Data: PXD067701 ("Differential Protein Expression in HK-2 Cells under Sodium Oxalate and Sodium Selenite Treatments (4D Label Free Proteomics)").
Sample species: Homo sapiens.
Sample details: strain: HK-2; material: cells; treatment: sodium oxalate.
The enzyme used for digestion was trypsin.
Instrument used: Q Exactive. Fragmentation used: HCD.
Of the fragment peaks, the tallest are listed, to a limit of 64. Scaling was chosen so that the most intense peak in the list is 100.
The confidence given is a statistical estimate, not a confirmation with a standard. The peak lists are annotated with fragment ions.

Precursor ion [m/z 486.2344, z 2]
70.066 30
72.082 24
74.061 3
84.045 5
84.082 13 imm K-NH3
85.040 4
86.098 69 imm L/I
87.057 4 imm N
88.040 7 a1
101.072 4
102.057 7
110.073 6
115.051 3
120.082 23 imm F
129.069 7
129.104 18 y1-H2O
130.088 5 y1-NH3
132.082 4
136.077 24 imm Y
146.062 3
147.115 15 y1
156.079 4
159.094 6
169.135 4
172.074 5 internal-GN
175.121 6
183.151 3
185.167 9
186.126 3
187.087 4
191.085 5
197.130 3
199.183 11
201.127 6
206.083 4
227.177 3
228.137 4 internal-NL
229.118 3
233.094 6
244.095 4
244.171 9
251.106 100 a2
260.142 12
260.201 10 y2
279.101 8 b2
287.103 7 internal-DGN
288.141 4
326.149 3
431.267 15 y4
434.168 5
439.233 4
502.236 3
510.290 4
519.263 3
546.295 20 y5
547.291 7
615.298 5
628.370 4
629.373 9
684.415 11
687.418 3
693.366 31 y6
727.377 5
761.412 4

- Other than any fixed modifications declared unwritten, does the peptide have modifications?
  Negative.

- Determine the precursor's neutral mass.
  Mass (neutral) 970.454 Da, computed as (m/z − 1.00728) × 2.

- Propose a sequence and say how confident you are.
  DYFDGNLK [0.98]

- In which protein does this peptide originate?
  Protein disulfide-isomerase A3 (PDIA3, P30101), residues 355 to 362.

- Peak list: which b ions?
  b2.

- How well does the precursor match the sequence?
  Expected m/z 486.2271; deviation +15.1 ppm.

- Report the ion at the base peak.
  m/z 251.106 is a2: the first 2 residues (DY), charge 1+, minus CO.